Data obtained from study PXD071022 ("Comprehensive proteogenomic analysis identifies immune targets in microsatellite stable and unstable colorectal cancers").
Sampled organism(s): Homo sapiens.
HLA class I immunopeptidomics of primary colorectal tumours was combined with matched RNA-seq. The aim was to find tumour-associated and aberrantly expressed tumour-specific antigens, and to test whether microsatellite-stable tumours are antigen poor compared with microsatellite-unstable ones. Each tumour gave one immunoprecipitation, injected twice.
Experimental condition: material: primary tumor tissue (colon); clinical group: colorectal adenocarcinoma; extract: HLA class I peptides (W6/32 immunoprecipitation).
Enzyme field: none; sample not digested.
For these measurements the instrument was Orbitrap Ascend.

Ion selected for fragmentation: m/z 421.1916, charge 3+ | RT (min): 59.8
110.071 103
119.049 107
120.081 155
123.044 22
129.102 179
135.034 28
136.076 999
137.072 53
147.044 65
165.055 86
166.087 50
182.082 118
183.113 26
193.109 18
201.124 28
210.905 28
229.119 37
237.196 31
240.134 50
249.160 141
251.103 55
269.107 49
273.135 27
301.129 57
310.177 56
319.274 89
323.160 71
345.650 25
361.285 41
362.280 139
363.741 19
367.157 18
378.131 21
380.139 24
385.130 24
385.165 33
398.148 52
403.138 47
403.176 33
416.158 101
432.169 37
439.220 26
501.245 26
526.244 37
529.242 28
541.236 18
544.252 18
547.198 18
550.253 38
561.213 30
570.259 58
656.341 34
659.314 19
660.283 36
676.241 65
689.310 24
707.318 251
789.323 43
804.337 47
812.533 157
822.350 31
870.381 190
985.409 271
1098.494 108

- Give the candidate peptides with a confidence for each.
  YLDYHMEKY [almost certain, 99%]

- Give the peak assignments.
  110.071 (immonium H), 136.076 (immonium Y), 182.082 (y1), 201.124 (internal LD-CO), 229.119 (internal LD), 249.160 (a2), 269.107 (internal HM), 273.135 (internal YH-CO), 301.129 (internal YH), 310.177 (y2), 345.650 (y5-NH3++), 380.139 (internal HME-H2O), 398.148 (internal HME), 403.176 (b6-H2O++), 416.158 (internal DYH), 432.169 (internal YHM), 439.220 (y3), 526.244 (internal HMEK), 529.242 (internal LDYH), 541.236 (y8-NH3++), 547.198 (internal DYHM), 561.213 (internal YHME), 570.259 (y4), 689.310 (y5-H2O), 707.318 (y5), 870.381 (y6), 985.409 (y7), 1098.494 (y8)

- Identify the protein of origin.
  Arsenite methyltransferase (AS3MT, Q9HBK9), residues 114 to 122.